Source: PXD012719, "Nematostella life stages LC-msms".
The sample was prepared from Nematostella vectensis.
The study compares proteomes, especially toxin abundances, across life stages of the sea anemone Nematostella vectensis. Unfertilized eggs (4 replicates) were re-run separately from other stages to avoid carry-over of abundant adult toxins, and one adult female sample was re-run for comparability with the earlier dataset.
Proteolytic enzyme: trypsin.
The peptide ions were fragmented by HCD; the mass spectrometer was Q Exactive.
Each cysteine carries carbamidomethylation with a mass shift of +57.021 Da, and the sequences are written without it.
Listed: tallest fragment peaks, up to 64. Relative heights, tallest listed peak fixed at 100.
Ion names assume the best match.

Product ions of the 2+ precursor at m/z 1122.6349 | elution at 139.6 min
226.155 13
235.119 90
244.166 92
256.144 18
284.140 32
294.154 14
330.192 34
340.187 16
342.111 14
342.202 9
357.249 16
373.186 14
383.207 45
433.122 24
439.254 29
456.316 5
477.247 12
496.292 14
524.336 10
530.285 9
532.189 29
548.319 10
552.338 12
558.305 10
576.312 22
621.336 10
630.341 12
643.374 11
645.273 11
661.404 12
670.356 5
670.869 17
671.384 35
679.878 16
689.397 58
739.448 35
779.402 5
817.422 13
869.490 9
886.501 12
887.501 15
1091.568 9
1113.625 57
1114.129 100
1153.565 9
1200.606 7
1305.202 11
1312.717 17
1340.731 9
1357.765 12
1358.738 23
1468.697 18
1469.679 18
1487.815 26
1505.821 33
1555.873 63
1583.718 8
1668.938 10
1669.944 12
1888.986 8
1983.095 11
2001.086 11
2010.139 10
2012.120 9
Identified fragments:
y2: 244.17
y3: 357.25
y4: 456.32
y6: 739.45
y7: 886.50
y9: 1113.63
y11: 1357.77
y13: 1555.87
y14: 1668.94
y17: 2010.14
b2: 235.12
b4: 477.25
b5: 576.31
b6: 689.40
b8: 887.50
b11^2: 630.34
b12: 1358.74
b12^2: 679.88
b13: 1505.82
b17: 2001.09
y2-H2O: 226.16
b3-H2O: 330.19
b5-H2O: 558.31
b6-H2O: 671.38
b8-H2O: 869.49
b11-H2O^2: 621.34
b12-H2O: 1340.73
b12-H2O^2: 670.87
b13-H2O: 1487.82
b17-H2O: 1983.10
a5: 548.32
a6: 661.40
precursor-NH3^2: 1114.13
internal PW-CO: 256.14
internal PW: 284.14
internal PLE: 340.19
internal LEV: 342.20
internal PFQ: 373.19
internal PWV: 383.21
internal PLEV: 439.25
internal PWVI: 496.29
internal PLEVI: 552.34
internal PTPFQV: 670.36
y14+i: 1669.94
Matches:
  HPLEVIPTPFQVFPWVIPK, 99%
PTMs: none | Molecular formula: C113H166N24O24 | Explained intensity: 81% | Bonds covered: 12 of 18 | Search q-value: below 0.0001 | Protein match: Clu domain-containing protein (NEMVEDRAFT_v1g60050, A7RFD0) | Measured neutral mass: 2243.255 Da